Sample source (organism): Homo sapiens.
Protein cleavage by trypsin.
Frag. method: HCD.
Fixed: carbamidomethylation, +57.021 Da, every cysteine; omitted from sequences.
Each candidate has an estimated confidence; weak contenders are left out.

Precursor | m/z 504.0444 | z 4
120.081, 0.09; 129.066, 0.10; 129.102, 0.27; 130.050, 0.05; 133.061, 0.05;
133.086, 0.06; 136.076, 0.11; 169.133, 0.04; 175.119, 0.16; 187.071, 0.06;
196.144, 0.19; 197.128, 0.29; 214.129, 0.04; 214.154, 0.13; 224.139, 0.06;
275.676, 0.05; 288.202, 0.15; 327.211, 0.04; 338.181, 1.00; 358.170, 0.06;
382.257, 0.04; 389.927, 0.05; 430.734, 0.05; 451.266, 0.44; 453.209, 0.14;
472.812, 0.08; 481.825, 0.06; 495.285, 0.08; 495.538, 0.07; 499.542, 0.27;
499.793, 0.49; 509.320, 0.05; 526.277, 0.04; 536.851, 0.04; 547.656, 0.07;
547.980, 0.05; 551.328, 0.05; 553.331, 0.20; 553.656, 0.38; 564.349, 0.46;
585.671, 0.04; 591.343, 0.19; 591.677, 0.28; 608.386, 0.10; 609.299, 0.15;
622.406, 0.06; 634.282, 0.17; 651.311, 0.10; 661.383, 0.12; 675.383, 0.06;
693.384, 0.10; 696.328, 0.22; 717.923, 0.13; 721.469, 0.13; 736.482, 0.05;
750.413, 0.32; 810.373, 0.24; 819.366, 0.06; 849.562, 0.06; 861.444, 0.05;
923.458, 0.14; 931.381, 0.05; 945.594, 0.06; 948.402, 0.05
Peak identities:
m/z 136.076: Imm-Y
m/z 169.133: int PV-CO
m/z 175.119: y1
m/z 197.128: int PV
m/z 214.129: int GR
m/z 214.154: a2
m/z 224.139: b2-H2O
m/z 275.676: b5-H2O²⁺
m/z 327.211: int IGR
m/z 338.181: y2
m/z 358.170: int NSGV
m/z 453.209: y3
m/z 499.542: precursor-H2O⁴⁺
m/z 499.793: precursor-NH3⁴⁺
m/z 526.277: y9²⁺
m/z 536.851: b10-H2O²⁺
m/z 551.328: b5-NH3
m/z 591.343: y16³⁺
m/z 591.677: y16³⁺+i
m/z 609.299: y5
m/z 696.328: y6
m/z 810.373: y7
m/z 923.458: y8
m/z 945.594: b9-NH3
Interpretation: QIIGRPVVVKLNSGVDYR
How sure: firm
Modifications: none
Chemical formula: C90H153N27O25
Monoisotopic mass: 2012.1531 Da
Error: -2.3 ppm
From protein: U6 snRNA-associated Sm-like protein LSm6 (LSM6, P62312)
Location: 14-31
Measured neutral mass: 2012.148 Da
Residues the ladder does not order: Q1-I2, I3-V9, G14-V15